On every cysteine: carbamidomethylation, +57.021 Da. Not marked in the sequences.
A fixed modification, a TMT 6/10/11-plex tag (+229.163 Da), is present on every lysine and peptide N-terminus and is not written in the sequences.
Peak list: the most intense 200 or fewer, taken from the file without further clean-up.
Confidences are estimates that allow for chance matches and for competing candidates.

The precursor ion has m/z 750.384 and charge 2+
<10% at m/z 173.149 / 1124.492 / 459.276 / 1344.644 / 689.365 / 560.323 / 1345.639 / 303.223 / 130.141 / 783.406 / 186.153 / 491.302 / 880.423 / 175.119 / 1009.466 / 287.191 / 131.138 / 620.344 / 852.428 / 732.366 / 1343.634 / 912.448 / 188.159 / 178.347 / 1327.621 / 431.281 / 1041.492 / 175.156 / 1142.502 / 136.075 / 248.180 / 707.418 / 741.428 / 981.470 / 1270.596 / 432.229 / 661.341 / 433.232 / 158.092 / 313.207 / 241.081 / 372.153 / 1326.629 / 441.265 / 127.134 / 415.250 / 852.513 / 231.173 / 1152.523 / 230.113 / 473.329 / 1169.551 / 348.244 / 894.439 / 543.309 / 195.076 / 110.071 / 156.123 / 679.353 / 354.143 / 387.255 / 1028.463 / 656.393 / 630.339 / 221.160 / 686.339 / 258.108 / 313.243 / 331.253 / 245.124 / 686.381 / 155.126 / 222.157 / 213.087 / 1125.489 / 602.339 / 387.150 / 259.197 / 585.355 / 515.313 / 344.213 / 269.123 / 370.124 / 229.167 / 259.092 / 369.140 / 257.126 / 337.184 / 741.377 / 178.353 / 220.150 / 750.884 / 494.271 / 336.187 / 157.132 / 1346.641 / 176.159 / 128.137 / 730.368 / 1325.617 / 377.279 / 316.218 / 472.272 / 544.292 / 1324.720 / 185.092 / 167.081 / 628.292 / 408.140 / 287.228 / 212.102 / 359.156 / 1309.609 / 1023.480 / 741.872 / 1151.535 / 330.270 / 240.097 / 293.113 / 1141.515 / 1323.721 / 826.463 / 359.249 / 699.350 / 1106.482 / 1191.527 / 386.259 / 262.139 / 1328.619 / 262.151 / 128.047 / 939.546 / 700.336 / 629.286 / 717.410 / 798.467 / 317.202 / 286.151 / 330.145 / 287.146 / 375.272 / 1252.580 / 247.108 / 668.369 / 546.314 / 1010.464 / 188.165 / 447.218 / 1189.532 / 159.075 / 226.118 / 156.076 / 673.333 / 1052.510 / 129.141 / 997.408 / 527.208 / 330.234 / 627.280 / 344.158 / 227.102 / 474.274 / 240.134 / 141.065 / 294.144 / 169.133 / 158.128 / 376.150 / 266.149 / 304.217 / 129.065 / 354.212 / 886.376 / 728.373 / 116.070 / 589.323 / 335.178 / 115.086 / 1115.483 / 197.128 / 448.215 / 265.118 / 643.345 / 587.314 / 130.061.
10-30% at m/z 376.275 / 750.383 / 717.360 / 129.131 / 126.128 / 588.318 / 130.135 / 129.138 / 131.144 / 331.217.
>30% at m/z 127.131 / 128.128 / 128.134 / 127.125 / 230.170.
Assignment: TQEEYEDK - 99%
Mods: only the fixed ones
Molecular formula: C59[13C]8H104N12[15N]2O24
Calculated mass: 1498.7557 Da
Share of listed intensity explained: 80%
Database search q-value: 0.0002
Protein match: Versican core protein (VCAN, P13611)
Protein positions: 2747-2754
Protein's organism: Homo sapiens
Order not shown by the fragments: none
Peaks accounted for:
- 376.275: y1 +K
- 491.302: y2 +D
- 620.344: y3 +E
- 783.406: y4 +Y
- 912.448: y5 +E
- 1041.492: y6 +E
- 1169.551: y7 +Q
- 331.217: b1 +T
- 459.276: b2 +Q
- 588.318: b3 +E
- 717.360: b4 +E
- 880.423: b5 +Y
- 1009.466: b6 +E
- 1124.492: b7 +D
- 359.249: y1-NH3
- 474.274: y2-NH3
- 602.339: y3-H2O
- 894.439: y5-H2O
- 448.215: y5-NH3^2+
- 1023.480: y6-H2O
- 1151.535: y7-H2O
- 1152.523: y7-NH3
- 441.265: b2-H2O
- 699.350: b4-H2O
- 700.336: b4-NH3
- 1106.482: b7-H2O
- 303.223: a1
- 431.281: a2
- 560.323: a3
- 689.365: a4
- 852.428: a5
- 981.470: a6
- 741.377: parent-H2O^2+
- 750.383: parent^2+
- 230.113: int(QE-CO)
- 240.097: int(QE-H2O)
- 241.081: int(EE-H2O)
- 258.108: int(QE)
- 259.092: int(EE)
- 265.118: int(EY-CO)
- 293.113: int(EY)
- 369.140: int(QEE-H2O)
- 387.150: int(QEE)
- 408.140: int(YED)
- 136.075: Imm-Y
- 230.170: whole tag
- 126.128: tag reporter
- 127.125: tag reporter
- 127.131: tag reporter
- 127.134: tag reporter
- 128.128: tag reporter
- 128.134: tag reporter
- 128.137: tag reporter
- 129.131: tag reporter
- 129.138: tag reporter
- 129.141: tag reporter
- 130.135: tag reporter
- 130.141: tag reporter
- 131.138: tag reporter
- 131.144: tag reporter
- 231.173: whole tag isotope
- 377.279: y1 isotope
- 589.323: b3 isotope
- 741.872: parent-H2O^2+ isotope
- 750.884: parent^2+ isotope
- 1010.464: b6 isotope
- 1125.489: b7 isotope

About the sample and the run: Organisms in this study: Homo sapiens and Mus musculus. Sample conditions: material: patient-derived xenograft tumor; clinical group: ER-positive breast cancer; fraction: 04. Digestion: trypsin. The instrument in this experiment was LTQ Orbitrap; ions were fragmented by HCD.